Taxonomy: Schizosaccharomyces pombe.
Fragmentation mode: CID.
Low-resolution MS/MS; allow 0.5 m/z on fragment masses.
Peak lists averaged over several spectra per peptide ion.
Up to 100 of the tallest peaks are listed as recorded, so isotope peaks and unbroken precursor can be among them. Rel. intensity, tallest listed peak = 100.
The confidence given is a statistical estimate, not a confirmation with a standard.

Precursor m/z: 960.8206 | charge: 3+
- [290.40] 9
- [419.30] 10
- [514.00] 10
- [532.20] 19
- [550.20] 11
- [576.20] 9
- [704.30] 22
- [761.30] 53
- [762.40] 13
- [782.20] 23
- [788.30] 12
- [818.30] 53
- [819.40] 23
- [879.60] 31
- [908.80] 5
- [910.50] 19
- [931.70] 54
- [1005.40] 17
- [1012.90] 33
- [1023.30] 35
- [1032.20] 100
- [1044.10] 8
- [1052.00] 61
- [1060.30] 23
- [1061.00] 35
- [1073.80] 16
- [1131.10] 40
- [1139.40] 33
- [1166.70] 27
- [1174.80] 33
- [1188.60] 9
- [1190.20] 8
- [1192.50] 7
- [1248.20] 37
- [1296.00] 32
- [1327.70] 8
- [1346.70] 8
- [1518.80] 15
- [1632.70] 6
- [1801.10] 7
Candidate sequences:
* EEQIEEVADLIESHLTLLGGTAIEDR | 0.90
PTMs: none; Chemical formula: C123H202N32O47; Explained intensity: 53%; From protein: Phospholipid-transporting ATPase dnf2 (dnf2, Q09891); Species: Schizosaccharomyces pombe
What each peak is:
y3	419.30
y4	532.20
y6	704.30
y7	761.30
y7 iso1	762.40
y8	818.30
y8 iso1	819.40
y19^2	1012.90
b18^2	1032.20
b19-H2O^2 or b19-NH3^2	1052.00
b19^2	1061.00
b21^2 or b10-NH3	1139.40
b22^2	1174.80
b24^2	1296.00